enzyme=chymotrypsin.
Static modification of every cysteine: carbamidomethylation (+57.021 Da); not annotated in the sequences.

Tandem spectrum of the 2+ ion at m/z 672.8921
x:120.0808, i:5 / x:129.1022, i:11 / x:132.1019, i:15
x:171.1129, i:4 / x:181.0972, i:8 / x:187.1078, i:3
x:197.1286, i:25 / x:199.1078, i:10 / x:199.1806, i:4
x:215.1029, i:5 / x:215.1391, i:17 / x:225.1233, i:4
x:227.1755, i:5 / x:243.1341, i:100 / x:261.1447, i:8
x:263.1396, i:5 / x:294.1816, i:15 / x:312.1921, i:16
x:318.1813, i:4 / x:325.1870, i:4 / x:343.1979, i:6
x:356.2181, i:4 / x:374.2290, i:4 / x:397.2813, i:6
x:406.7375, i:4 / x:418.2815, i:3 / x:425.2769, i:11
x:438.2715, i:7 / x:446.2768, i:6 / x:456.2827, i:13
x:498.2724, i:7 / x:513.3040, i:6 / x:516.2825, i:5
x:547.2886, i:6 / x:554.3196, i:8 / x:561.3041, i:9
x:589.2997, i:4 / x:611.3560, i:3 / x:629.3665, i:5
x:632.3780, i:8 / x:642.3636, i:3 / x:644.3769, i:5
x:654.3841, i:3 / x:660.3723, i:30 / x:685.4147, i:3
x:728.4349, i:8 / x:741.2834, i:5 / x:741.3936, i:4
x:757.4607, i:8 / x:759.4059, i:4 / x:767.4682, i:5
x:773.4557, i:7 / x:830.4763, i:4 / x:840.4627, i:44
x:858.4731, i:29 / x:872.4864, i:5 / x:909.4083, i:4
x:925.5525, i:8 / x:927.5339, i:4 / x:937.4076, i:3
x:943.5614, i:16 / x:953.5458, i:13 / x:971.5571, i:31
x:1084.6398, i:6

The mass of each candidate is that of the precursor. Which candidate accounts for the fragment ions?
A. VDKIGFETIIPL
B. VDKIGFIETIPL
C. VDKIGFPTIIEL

C - VDKIGFPTIIEL. b and y ions matched: 7 for A, 8 for B and 12 for C.

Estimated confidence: 99%
Peak assignments: y1 at 132.1019; y2 at 261.1447; y3 at 374.2290; y6 at 685.4147; b2 at 215.1029; b3 at 343.1979; b4 at 456.2827; b5 at 513.3040; b6 at 660.3723; b8 at 858.4731; b9 at 971.5571; b10 at 1084.6398; y2-H2O at 243.1341; y3-H2O at 356.2181; b3-H2O at 325.1870; b4-H2O at 438.2715; b6-H2O at 642.3636; b8-H2O at 840.4627; b9-H2O at 953.5458; a2 at 187.1078; a6 at 632.3780; a8 at 830.4763; a9 at 943.5614; internal IG at 171.1129; internal PT-H2O at 181.0972; internal TI-H2O at 197.1286; internal PT at 199.1078; internal II-CO at 199.1806; internal TI at 215.1391; internal II at 227.1755; internal PTI-H2O at 294.1816; internal PTI at 312.1921; internal IGF at 318.1813; internal PTII at 425.2769; internal KIGF at 446.2768; internal PTIIE at 554.3196; imm F at 120.0808